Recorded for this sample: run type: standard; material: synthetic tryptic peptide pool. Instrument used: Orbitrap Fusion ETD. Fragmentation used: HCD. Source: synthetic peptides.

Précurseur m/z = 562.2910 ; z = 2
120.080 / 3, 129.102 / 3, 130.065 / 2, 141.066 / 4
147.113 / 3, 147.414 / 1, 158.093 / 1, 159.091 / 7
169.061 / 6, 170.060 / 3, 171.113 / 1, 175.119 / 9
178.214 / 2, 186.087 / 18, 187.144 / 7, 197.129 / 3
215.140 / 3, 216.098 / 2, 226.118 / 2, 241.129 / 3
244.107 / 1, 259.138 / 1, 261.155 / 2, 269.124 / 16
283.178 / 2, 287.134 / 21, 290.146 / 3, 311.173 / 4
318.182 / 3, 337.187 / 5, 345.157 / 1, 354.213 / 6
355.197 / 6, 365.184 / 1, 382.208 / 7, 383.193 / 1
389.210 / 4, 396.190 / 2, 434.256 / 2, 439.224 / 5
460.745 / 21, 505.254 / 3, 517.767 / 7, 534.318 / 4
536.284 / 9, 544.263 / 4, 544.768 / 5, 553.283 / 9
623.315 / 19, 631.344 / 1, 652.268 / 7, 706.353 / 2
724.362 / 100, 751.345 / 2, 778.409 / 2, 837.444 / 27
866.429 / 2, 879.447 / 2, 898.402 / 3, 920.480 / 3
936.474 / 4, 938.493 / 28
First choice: ANTITSFVDR
Assignment confidence: high
Chemical formula: C48H78N14O17
Precursor mass error: +0.5 ppm
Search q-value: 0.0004
Specificity: one end was not made by the enzyme
Stretches of unproven order: A1-N2
Peak identities: {"y6": 724.362, "y8": 938.493, "y7": 837.444, "b3": 287.134, "y8-H2O^2+": 460.745, "y5": 623.315, "b2": 186.087, "b3-H2O": 269.124, "precursor-H2O^2+": 553.283, "y4": 536.284, "y1": 175.119, "y9-H2O^2+": 517.767, "TI-CO internal": 187.144, "b4-H2O": 382.208, "b2-NH3": 169.061, "y3": 389.210, "immonium F": 120.080, "y2": 290.146, "TI internal": 215.140, "y8-H2O": 920.480, "TI-H2O internal": 197.129, "NT internal": 216.098, "y6-H2O": 706.353, "a2": 158.093, "a3": 259.138, "b4-NH3": 383.193}